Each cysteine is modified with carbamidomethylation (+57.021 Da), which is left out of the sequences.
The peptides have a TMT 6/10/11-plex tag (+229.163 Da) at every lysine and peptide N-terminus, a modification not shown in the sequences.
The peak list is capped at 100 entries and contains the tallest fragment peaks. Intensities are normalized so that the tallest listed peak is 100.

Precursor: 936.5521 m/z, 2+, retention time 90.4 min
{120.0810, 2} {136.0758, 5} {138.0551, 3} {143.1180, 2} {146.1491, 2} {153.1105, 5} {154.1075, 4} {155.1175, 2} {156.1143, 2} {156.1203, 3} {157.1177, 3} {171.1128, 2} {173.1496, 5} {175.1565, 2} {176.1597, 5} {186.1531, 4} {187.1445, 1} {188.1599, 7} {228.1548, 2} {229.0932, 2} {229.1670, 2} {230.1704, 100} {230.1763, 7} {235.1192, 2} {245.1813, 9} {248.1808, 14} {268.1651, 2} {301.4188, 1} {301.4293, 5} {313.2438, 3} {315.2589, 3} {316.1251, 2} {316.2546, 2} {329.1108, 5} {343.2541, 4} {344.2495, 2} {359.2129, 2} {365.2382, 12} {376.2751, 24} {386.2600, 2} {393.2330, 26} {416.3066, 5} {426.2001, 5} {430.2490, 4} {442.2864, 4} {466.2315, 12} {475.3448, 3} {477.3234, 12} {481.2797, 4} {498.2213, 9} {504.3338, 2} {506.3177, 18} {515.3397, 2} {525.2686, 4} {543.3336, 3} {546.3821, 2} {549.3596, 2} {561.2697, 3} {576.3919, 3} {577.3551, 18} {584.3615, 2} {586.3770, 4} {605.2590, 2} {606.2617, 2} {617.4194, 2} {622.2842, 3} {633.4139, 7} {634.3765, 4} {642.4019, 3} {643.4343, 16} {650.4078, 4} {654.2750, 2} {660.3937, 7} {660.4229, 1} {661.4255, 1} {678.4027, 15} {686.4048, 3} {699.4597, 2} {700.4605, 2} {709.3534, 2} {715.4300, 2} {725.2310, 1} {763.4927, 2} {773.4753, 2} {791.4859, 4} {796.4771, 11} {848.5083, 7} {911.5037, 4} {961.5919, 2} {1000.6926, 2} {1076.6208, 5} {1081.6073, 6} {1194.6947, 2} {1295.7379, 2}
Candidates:
* YLATIGIDYGVTK 99%
Modifications: only the fixed ones
Formula: C82[13C]8H144N16[15N]2O24
Cleavages seen: 12 of 12
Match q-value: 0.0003
Source protein: DnaJ homolog subfamily C member 27 (Dnajc27, Q8CFP6)
Protein positions: 45-57
Precursor neutral mass: 1871.090 Da
Explained peaks:
immonium Y 136.0758
tag ion 230.1704
a1 365.2382
y1 376.2751
b1 393.2330
y2 477.3234
b2 506.3177
a3 549.3596
y3 576.3919
b3 577.3551
y4 633.4139
a4 650.4078
b4-H2O 660.3937
b4 678.4027
a5 763.4927
b5-H2O 773.4753
b5 791.4859
y5 796.4771
b6 848.5083
y6 911.5037
b7 961.5919
b8 1076.6208
y8 1081.6073
y9 1194.6947
y10 1295.7379

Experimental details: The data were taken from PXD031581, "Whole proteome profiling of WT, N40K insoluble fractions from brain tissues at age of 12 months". Sample: Mus musculus. Sample details: run type: fraction series; material: hippocampus; time: 12 months of age; extract: RIPA-insoluble fraction (8 M urea, 2% SDS); tmt mix: wild type and N40K transgenic; fraction: 29. Digestion protease: trypsin. Fragmentation was carried out by HCD, with Q Exactive HF as the instrument.